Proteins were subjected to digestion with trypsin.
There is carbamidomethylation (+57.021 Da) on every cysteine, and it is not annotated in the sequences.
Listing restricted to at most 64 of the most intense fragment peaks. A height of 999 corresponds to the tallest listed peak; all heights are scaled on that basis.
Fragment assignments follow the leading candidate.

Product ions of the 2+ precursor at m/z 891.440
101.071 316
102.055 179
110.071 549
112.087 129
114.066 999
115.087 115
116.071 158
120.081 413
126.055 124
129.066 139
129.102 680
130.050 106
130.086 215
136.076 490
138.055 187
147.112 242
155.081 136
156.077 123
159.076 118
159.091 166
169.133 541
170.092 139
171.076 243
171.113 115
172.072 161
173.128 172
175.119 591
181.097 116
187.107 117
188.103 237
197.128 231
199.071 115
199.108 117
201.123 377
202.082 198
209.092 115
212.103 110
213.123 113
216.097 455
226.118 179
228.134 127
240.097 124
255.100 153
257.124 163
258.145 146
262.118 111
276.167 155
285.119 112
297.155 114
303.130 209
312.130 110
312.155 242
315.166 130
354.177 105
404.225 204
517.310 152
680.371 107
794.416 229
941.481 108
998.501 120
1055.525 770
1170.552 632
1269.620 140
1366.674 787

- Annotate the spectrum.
  175.119 (y1) | 276.167 (y2) | 404.225 (y3) | 517.310 (y4) | 680.371 (y5) | 794.416 (y6) | 941.481 (y7) | 998.501 (y8) | 1055.525 (y9) | 1170.552 (y10) | 1269.620 (y11) | 1366.674 (y12) | 201.123 (b2) | 315.166 (b3) | 297.155 (b3-H2O) | 173.128 (a2) | 262.118 (internal GGF) | 285.119 (internal SNT-H2O) | 303.130 (internal SNT) | 312.155 (internal PVD) | 101.071 (immonium Q) | 112.087 (immonium R-NH3) | 120.081 (immonium F) | 136.076 (immonium Y)

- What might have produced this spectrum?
  ISNTPVDGGFNYIQTR
Assignment confidence: very high

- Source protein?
  Prolactin-inducible protein homolog (Pip, O70417), residues 73 to 88.

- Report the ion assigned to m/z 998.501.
  The signal at m/z 998.501 is annotated y8: the last 8 residues (GFNYIQTR), charge 1+.

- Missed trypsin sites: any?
  No site was missed.